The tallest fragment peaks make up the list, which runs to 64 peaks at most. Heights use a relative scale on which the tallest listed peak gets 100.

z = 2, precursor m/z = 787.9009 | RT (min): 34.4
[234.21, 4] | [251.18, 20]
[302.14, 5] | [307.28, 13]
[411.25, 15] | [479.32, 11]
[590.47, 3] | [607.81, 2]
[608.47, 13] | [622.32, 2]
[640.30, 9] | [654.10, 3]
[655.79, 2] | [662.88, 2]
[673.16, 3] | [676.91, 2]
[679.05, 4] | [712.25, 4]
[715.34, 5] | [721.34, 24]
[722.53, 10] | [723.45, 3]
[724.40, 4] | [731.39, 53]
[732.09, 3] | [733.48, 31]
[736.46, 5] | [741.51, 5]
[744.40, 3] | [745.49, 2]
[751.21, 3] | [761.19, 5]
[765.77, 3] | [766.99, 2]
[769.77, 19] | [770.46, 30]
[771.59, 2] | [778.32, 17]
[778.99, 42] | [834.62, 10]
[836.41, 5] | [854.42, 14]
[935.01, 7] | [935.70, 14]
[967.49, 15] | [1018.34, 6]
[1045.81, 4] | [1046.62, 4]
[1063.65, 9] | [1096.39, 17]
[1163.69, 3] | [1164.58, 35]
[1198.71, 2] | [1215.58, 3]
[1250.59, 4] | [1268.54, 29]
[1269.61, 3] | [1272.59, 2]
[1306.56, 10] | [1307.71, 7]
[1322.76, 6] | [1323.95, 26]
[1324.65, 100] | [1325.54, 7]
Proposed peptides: {"IHC(+57.02)TQTLLEGDGPK(+6.02)": 0.99}
Modifications: carbamidomethylation on C3 and a heavy SILAC label on K14; Chemical formula: C60[13C]6H109N19O23S; Theoretical neutral mass: 1573.7866 Da; Error: +0.4 ppm; Protein's organism: Mus musculus; Precursor neutral mass: 1573.787 Da
Explained peaks:
[234.21, 4] ? | [251.18, 20] b2
[302.14, 5] ? | [307.28, 13] y3
[411.25, 15] b3 | [479.32, 11] y5
[590.47, 3] ? | [607.81, 2] ?
[608.47, 13] y6 | [622.32, 2] b5-H2O
[640.30, 9] b5 | [654.10, 3] ?
[655.79, 2] ? | [662.88, 2] y12^2
[673.16, 3] ? | [676.91, 2] ?
[679.05, 4] ? | [712.25, 4] ?
[715.34, 5] ? | [721.34, 24] y7
[722.53, 10] y7 isotope | [723.45, 3] ?
[724.40, 4] b6-NH3 | [731.39, 53] y13^2
[732.09, 3] ? | [733.48, 31] ?
[736.46, 5] ? | [741.51, 5] b6
[744.40, 3] ? | [745.49, 2] ?
[751.21, 3] ? | [761.19, 5] ?
[765.77, 3] ? | [766.99, 2] ?
[769.77, 19] ? | [770.46, 30] ?
[771.59, 2] ? | [778.32, 17] ?
[778.99, 42] precursor-H2O^2 | [834.62, 10] y8
[836.41, 5] b7-H2O | [854.42, 14] b7
[935.01, 7] ? | [935.70, 14] y9
[967.49, 15] b8 | [1018.34, 6] ?
[1045.81, 4] ? | [1046.62, 4] ?
[1063.65, 9] y10 | [1096.39, 17] b9
[1163.69, 3] ? | [1164.58, 35] y11
[1198.71, 2] ? | [1215.58, 3] ?
[1250.59, 4] b11-H2O | [1268.54, 29] b11
[1269.61, 3] b11 isotope | [1272.59, 2] ?
[1306.56, 10] y12-H2O | [1307.71, 7] ?
[1322.76, 6] ? | [1323.95, 26] ?
[1324.65, 100] y12 | [1325.54, 7] ?

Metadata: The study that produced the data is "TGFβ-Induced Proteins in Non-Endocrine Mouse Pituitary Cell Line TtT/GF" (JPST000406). Biological source: Mus musculus. Experimental condition: strain: TtT/GF; material: cultured cells; silac mix: vehicle (light) and SB431542 TGFβ receptor I inhibitor (heavy); fraction: fraction 8. Digestion of the proteins employed trypsin. The peptides were measured on LTQ Orbitrap. Fragment m/z values are accurate only to about 0.5.